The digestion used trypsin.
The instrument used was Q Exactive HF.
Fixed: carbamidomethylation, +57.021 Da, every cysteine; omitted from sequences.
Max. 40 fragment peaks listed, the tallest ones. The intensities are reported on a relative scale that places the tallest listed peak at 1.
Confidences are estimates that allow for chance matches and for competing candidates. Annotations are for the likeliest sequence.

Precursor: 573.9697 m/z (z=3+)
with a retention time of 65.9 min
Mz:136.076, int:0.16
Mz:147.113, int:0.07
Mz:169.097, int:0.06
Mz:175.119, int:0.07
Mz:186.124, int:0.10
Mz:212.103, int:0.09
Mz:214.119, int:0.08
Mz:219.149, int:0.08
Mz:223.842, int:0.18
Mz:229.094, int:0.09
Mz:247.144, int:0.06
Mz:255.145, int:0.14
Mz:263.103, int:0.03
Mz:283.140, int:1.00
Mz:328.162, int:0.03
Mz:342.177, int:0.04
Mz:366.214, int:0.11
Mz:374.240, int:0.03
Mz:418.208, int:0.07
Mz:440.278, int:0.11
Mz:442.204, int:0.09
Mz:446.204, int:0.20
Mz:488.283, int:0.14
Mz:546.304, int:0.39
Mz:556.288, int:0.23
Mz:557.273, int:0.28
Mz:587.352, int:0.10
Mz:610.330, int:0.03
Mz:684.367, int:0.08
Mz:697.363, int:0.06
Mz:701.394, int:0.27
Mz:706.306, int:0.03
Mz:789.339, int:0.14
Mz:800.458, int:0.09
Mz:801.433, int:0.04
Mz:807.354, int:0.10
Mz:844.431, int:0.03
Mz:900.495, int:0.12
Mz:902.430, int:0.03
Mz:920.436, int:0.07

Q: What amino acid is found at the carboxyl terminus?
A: K = lysine.

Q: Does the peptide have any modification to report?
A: No, none.

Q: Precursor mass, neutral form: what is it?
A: Computed: 1718.887 Da. Method: (m/z − 1.00728) × 3.

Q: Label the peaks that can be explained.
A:
* 147.113 = y1
* 374.240 = y3
* 488.283 = y4
* 587.352 = y5
* 701.394 = y6
* 800.458 = y7
* 186.124 = b2
* 706.306 = b6
* 807.354 = b7
* 920.436 = b8
* 684.367 = y6-NH3
* 169.097 = b2-NH3
* 789.339 = b7-H2O
* 902.430 = b8-H2O
* 328.162 = NVN internal
* 342.177 = NNI internal
* 442.204 = NVNN internal

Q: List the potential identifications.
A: GKFDEETLVNVNNIK - 99%

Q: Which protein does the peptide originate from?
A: DUF1517 domain-containing protein (KK1_011101, A0A151TXM9), residues 189 to 203.